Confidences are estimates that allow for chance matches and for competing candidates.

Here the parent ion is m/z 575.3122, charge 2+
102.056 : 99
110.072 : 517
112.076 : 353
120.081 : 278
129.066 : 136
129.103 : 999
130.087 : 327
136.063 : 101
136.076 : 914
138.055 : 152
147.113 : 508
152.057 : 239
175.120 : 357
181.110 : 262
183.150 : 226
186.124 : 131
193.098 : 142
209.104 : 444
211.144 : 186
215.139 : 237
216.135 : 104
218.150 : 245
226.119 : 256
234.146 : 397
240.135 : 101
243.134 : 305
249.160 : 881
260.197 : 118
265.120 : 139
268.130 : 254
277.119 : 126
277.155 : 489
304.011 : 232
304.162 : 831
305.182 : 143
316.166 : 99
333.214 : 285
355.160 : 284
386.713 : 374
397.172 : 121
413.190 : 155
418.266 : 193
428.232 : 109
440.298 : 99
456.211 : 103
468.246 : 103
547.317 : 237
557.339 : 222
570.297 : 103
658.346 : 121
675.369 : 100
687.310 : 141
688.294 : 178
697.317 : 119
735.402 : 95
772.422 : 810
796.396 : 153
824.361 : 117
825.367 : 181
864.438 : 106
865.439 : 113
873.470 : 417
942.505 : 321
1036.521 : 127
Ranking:
- IYTPQEISAK	almost certain
Elemental formula: C52H84N12O17
Precursor mass error: +1.8 ppm
Share of listed intensity explained: 43%
Bonds covered: 7 of 9
From protein: Chaperone protein DnaK (dnaK, A0AAI8MM49)
Position in protein: 108-117
Taxon: Helicobacter cinaedi
Order not shown by the fragments: I1-Y2, Q5-E6
Peak annotations: 102.056 is Imm-E, 129.103 is y1-H2O, 130.087 is y1-NH3, 136.076 is Imm-Y, 147.113 is y1, 218.150 is y2, 249.160 is a2, 277.155 is b2, 305.182 is y3, 355.160 is internal PQE, 386.713 is y7++, 418.266 is y4, 428.232 is y8-H2O++, 456.211 is internal TPQE, 468.246 is internal PQEI, 658.346 is y6-NH3, 675.369 is y6, 772.422 is y7, 873.470 is y8

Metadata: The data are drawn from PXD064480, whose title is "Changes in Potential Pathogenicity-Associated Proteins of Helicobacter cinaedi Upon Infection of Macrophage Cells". Taxon: Helicobacter cinaedi CCUG 18818 = ATCC BAA-847. Sample conditions: strain: ATCC BAA-847. The peptides result from digestion with trypsin. Measured on Q Exactive HF.